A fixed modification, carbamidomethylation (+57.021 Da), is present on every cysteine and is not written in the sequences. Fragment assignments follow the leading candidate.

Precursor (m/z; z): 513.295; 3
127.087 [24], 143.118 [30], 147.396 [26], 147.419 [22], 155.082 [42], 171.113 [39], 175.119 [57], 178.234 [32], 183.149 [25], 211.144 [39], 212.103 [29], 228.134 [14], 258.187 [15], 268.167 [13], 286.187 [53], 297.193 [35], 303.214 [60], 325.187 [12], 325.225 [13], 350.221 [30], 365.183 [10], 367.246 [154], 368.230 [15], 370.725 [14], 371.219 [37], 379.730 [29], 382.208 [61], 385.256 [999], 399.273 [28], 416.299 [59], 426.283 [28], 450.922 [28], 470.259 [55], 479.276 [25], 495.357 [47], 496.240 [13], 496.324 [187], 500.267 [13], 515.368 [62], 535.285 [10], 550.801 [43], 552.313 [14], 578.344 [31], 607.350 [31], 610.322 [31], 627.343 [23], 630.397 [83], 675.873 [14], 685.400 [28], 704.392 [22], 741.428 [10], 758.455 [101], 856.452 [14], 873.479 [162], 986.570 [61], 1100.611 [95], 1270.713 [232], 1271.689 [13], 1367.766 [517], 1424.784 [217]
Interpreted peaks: 303.214 = y2 +RK | 416.299 = y3 +I | 515.368 = y4 +V | 258.187 = y4^2 | 630.397 = y5 +D | 758.455 = y6 +Q | 379.730 = y6^2 | 873.479 = y7 +D | 986.570 = y8 +I | 1100.611 = y9 +N | 550.801 = y9^2 | 607.350 = y10^2 +L | 1270.713 = y11 +G | 1367.766 = y12 +P | 1424.784 = y13 +G | 171.113 = b2 +LG | 268.167 = b3 +P | 325.187 = b4 +G | 552.313 = b6 +LN | 286.187 = y2-NH3 | 399.273 = y3-NH3 | 741.428 = y6-NH3 | 370.725 = y6-H2O^2 | 371.219 = y6-NH3^2 | 856.452 = y7-NH3 | 627.343 = y11-NH3^2 | 675.873 = y12-NH3^2 | 704.392 = y13-NH3^2 | 535.285 = b6-NH3 | 143.118 = a2 | 297.193 = a4 | 127.087 = int(GP-CO) | 155.082 = int(GP) | 212.103 = int(GPG) | 228.134 = int(LN) | 382.208 = int(PGLN) | 610.322 = int(PGLNID)
Leading candidate: LGPGLNIDQDVIRK
Reliability: near certain, 99%
Other candidates: none
Formula: C67H116N20O21
Share of listed intensity explained: 55%
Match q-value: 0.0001
Measured neutral mass: 1536.863 Da

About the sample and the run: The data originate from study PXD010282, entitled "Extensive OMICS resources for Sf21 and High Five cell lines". The study's record names Spodoptera frugiperda and Trichoplusia ni. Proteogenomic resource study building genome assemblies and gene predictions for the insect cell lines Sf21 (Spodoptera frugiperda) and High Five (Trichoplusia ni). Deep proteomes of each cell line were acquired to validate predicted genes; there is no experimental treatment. Recorded for this sample: strain: High Five; material: cells; extract: tryptic peptides, high pH reversed-phase prefractionated; method: MaxQuant Andromeda peak list, HCD FTMS. enzyme=trypsin. The peak lists were processed by MaxQuant, which moves fragments of known charge to their 1+ m/z.